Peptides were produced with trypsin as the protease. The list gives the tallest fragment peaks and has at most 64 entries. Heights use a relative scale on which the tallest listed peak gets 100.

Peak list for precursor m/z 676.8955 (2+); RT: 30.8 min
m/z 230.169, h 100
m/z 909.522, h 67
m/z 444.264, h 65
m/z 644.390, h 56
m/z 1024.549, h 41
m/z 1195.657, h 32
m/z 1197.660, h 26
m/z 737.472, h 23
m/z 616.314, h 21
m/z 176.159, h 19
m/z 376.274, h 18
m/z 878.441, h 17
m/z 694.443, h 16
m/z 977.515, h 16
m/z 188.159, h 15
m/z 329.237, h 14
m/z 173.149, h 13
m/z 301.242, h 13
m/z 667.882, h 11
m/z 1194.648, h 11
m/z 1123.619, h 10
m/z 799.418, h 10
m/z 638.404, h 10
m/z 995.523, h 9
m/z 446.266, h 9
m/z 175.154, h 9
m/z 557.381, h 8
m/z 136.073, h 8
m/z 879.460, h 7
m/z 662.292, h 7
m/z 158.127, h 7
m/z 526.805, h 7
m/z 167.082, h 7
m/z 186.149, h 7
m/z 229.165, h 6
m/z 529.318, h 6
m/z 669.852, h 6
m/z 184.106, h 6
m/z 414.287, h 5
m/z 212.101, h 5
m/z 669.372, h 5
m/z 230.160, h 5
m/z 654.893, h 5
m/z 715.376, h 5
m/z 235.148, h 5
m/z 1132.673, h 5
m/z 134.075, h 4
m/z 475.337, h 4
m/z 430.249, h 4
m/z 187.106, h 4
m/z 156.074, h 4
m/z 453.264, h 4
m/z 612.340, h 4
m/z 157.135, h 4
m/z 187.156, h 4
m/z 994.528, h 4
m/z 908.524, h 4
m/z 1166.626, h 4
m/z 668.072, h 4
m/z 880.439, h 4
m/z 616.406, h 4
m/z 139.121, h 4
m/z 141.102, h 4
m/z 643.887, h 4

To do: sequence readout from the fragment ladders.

Neutral mass 1351.776 Da (precursor m/z 676.8955, 2+).

For the y series, read from the C-terminus and start from water plus a proton (19.018):
y1 376.274: +357.256 = K(+229.16)
y2 475.337: +99.063 = V
y3 638.404: +163.067 = Y
y4 737.472: +99.068 = V
y6 909.522: +172.050 = a gap that fits D + G (order open)
y7 1024.549: +115.027 = a mass that would fit D
What is left from the last y ion to MH+: 328.23 = V with the terminal +229.16

b ladder, starting at 1.007 for a proton, read from the N-terminus:
b1 329.237: +328.230 = V with the terminal +229.16
b2 444.264: +115.027 = a mass that would fit D
b4 616.314: +172.050 = a gap that fits D + G (order open)
b5 715.376: +99.062 = V
b6 878.441: +163.065 = Y
b7 977.515: +99.074 = V
MH+ - H2O - last b ion: 357.26 = K(+229.16)

Together the steps give [TMT6plex]-V<115.027><172.050>VYVK[TMT6plex], with each open stretch written as its mass.

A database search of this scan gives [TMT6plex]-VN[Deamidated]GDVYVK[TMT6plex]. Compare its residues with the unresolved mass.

N[Deamidated] weighs 115.027, for the gap of 115.027.
GD weighs 172.048, for the gap of 172.050.
Calculated mass 1351.775 Da; observed 1351.776 Da.

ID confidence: secure, 99%
Peak labels:
Imm-Y	136.073
cleaved tag	230.169
a1	301.242
b1	329.237
y1	376.274
b2	444.264
y2	475.337
b4	616.314
y3	638.404
p-H2O(2+)	667.882
b5	715.376
y4	737.472
b6	878.441
y6	909.522
b7	977.515
y7	1024.549